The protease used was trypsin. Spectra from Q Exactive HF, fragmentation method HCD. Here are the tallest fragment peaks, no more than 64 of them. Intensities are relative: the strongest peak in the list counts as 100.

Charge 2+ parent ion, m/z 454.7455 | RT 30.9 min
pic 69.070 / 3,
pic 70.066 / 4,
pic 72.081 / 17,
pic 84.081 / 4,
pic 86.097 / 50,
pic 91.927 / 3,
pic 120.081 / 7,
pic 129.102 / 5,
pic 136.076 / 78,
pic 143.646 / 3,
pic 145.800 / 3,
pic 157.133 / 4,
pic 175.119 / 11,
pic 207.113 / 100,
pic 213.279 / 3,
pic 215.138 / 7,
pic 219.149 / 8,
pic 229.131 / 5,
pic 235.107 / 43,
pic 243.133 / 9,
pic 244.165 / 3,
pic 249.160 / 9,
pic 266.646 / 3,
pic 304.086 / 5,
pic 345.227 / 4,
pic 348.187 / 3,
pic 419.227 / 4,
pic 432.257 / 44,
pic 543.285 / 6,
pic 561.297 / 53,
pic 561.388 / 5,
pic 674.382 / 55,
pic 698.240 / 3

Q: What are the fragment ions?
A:
y1: 175.119
y3: 345.227
y4: 432.257
y5: 561.297
y6: 674.382
y7++: 419.227
b2: 235.107
b3: 348.187
y2-NH3: 229.131
y5-H2O: 543.285
a2: 207.113
int LE-CO: 215.138
int LE: 243.133
imm V: 72.081
imm L/I: 86.097
imm Y: 136.076

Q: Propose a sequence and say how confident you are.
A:
  AYLESVAR	almost certain